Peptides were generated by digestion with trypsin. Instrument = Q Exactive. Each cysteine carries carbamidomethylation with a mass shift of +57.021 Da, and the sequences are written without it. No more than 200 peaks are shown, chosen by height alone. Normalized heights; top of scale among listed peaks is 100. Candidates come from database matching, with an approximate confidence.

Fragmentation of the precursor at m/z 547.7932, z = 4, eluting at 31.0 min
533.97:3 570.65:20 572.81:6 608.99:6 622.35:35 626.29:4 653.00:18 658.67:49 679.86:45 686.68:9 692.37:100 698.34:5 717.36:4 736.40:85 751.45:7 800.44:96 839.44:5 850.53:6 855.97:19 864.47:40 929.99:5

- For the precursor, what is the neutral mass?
  2187.144 Da. Working: subtract the proton mass 1.00728 from the m/z, then multiply by 4.

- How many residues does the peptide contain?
  The peptide is 18 residues long.

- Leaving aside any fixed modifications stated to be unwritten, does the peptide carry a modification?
  None.

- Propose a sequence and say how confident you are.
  {"ITDMQKIDVNERITNLER": "99%"}

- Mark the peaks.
  y13^3: 533.97
y9^2: 572.81
y10^2: 622.35
y16^3: 658.67
y11^2: 679.86
y17^3: 692.37
b6: 717.36
y12^2: 736.40
y13^2: 800.44
y14-NH3^2: 855.97
y14^2: 864.47
y15^2: 929.99